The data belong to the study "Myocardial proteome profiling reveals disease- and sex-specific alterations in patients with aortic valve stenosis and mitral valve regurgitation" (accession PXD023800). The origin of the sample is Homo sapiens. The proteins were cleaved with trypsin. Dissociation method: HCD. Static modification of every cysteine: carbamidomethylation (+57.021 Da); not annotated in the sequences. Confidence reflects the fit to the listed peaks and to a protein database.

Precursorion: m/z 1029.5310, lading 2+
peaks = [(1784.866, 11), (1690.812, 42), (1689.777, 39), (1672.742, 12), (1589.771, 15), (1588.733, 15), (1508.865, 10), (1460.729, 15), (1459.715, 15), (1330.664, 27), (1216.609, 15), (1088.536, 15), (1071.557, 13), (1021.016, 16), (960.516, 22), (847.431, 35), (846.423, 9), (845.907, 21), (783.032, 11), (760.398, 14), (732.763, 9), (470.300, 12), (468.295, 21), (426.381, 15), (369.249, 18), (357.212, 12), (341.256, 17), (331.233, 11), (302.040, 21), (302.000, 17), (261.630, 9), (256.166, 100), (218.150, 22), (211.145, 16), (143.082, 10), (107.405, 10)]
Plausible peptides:
- AALITEENQQLSYEHIAK (confidence 0.99)
PTMs: none | Theoretical neutral mass: 2057.0429 Da | From protein: Titin (TTN, Q8WZ42) | Residues: 3765-3782 | Protein's organism: Homo sapiens | Measured neutral mass: 2057.047 Da
Annotation: 218.150 [y2 +AK], 331.233 [y3 +I], 468.295 [y4 +H], 760.398 [y6 +YE], 847.431 [y7 +S], 960.516 [y8 +L], 1216.609 [y10 +QQ], 1330.664 [y11 +N], 1459.715 [y12 +E], 1588.733 [y13 +E], 1689.777 [y14 +T], 143.082 [b2 +AA], 256.166 [b3 +L], 369.249 [b4 +I], 470.300 [b5 +T], 1071.557 [y9-NH3], 1784.866 [y15-H2O], 341.256 [a4], 1021.016 [p-NH3++], 1460.729 [y12 isotope]